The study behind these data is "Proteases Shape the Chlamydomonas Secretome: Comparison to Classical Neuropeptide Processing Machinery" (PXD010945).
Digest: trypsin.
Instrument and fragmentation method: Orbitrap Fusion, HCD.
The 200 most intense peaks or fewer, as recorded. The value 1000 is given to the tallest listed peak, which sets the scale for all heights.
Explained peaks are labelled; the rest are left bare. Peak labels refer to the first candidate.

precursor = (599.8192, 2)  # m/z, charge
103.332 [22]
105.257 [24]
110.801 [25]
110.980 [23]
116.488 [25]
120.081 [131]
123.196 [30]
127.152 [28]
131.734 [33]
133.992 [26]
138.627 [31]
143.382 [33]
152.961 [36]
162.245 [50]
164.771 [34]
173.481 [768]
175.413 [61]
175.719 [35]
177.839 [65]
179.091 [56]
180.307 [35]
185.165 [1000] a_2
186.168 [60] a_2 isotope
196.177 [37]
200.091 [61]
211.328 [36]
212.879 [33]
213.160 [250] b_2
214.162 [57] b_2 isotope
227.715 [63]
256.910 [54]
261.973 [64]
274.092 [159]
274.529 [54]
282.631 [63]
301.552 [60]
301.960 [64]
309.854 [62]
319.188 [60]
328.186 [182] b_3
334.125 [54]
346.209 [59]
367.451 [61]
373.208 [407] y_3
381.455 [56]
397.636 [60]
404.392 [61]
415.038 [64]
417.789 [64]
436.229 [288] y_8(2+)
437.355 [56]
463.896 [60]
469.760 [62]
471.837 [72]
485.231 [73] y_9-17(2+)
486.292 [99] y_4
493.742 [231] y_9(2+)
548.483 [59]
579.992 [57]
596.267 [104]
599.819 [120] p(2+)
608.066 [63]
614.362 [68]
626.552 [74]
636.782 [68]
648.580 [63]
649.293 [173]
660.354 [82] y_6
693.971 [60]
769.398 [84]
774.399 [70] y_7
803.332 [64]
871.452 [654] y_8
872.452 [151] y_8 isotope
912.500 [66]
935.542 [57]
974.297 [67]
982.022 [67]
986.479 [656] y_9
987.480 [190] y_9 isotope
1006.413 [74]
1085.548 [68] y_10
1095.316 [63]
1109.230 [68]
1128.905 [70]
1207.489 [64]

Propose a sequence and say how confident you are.
LVDPNSSLPEK
Confidence in the match: 99%

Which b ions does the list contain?
b2 and b3.

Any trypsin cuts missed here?
No missed cleavages.

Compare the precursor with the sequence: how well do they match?
Taking 599.8193 as the calculated m/z, the error equals -0.2 ppm.

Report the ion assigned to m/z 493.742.
The ion observed at m/z 493.742 is y_9(2+). It represents the last 9 residues (DPNSSLPEK), charge 2+.